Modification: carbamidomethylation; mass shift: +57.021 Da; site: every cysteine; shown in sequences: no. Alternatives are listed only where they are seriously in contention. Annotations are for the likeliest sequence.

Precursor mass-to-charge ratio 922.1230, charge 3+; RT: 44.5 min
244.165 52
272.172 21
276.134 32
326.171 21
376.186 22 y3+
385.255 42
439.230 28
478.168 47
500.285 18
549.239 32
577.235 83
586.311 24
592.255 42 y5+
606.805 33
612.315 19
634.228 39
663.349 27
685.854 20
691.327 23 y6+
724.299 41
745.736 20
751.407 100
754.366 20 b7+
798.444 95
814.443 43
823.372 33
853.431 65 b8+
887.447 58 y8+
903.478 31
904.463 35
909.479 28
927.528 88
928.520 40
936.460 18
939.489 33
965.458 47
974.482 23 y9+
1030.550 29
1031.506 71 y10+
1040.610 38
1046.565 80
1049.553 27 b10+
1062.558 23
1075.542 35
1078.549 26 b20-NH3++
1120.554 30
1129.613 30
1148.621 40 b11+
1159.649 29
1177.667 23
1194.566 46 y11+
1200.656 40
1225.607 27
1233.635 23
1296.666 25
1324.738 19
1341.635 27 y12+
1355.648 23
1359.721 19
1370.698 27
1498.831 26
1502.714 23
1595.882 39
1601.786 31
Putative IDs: {"LGNNAFHVPVVFQFYGSPVVSEDNK": "90%"}
Modified residues: none
Theoretical neutral mass: 2763.3657 Da
Precursor mass error: -6.7 ppm
Intensity explained: 21%
Backbone bonds with an ion: 12 of 24
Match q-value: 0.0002
Measured neutral mass: 2763.347 Da
Order not fixed by the main ion series: L1-H7, P9-V10, F12-Q13, P18-V19, S21-E22, D23-K25

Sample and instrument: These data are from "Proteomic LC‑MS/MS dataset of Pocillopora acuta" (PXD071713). Source organism: Pocillopora acuta. Sample conditions: material: whole larvae (pool of 10); time: planula larva. The digest was prepared with trypsin. Spectra were recorded on Q Exactive HF using HCD fragmentation.